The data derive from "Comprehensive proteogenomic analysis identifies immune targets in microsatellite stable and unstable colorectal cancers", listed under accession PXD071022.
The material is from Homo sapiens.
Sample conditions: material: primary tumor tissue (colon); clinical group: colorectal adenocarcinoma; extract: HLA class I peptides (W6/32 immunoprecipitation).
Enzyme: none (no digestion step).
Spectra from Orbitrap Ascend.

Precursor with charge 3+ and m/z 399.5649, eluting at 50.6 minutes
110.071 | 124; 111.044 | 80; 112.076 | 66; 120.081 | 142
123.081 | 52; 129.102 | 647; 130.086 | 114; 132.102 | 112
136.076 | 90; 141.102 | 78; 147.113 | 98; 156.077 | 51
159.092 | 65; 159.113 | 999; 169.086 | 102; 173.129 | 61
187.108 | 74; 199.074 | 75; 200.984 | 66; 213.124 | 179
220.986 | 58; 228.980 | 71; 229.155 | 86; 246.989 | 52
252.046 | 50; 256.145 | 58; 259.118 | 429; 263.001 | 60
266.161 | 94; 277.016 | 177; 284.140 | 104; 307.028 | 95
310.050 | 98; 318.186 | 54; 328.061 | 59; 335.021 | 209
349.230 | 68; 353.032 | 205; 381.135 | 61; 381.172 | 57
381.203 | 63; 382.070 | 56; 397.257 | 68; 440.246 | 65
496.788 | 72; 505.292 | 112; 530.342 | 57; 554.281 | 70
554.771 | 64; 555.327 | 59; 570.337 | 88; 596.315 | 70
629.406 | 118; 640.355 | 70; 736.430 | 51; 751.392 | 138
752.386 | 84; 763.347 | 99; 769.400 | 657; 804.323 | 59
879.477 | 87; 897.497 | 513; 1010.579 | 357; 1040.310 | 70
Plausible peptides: {"SVIKEGWLHK": 0.99}
Precursor error: +1.3 ppm; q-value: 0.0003; Protein match: RAC-beta serine/threonine-protein kinase (AKT2, P31751); Neutral mass: 1195.673 Da; Stretches of unproven order: G6-W7, L8-H9
Labelled peaks: 110.07 imm(H); 129.10 y1-H2O; 130.09 y1-NH3; 147.11 y1; 159.09 imm(W); 159.11 a2; 187.11 b2; 266.16 y2-H2O; 397.26 y3; 440.25 y7-H2O(2+); 496.79 y8-H2O(2+); 555.33 y9(2+); 640.36 y5; 751.39 y6-H2O; 769.40 y6; 879.48 y7-H2O; 897.50 y7; 1010.58 y8